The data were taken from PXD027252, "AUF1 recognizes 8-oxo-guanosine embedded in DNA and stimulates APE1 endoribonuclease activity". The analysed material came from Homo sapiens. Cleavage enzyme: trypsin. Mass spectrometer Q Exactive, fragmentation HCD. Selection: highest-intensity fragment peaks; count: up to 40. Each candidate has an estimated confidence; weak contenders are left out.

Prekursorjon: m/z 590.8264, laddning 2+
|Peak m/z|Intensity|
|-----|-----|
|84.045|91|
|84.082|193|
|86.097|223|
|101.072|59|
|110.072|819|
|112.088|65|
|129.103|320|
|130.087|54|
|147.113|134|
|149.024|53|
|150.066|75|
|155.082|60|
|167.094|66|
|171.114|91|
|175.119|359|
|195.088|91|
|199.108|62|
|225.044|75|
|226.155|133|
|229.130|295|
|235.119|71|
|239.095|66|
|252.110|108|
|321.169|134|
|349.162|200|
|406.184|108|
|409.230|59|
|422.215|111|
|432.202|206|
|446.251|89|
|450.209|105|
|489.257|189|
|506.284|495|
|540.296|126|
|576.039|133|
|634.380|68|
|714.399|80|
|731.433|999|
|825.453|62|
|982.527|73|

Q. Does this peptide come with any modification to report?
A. No modifications to list.

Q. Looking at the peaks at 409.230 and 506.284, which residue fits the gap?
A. Observed difference: 97.054. Matching residue: proline (P). Residue mass: 97.053.

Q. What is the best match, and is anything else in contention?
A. TPGGHPKPPHR
Est. probability: 99%

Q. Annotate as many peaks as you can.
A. 84.082: imm(K-17) | 110.072: imm(H) | 112.088: imm(R-17) | 155.082: int(PG) | 167.094: int(GH-28) | 171.114: a2 | 175.119: y1 | 195.088: int(GH) | 199.108: b2 | 226.155: int(PK) | 235.119: int(HP) | 252.110: int(GGH) | 349.162: int(PGGH) | 409.230: y3 | 422.215: a5 | 432.202: b5-18 | 450.209: b5 | 489.257: y4-17 | 506.284: y4 | 540.296: y10^2+ | 634.380: y5 | 714.399: y6-17 | 731.433: y6 | 982.527: y9

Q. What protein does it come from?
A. Splicing factor, proline- and glutamine-rich (SFPQ, P23246), residues 226 to 236.

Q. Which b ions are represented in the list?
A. b2 and b5.

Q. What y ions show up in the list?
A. y1, y3, y4, y5, y6, y9 and y10.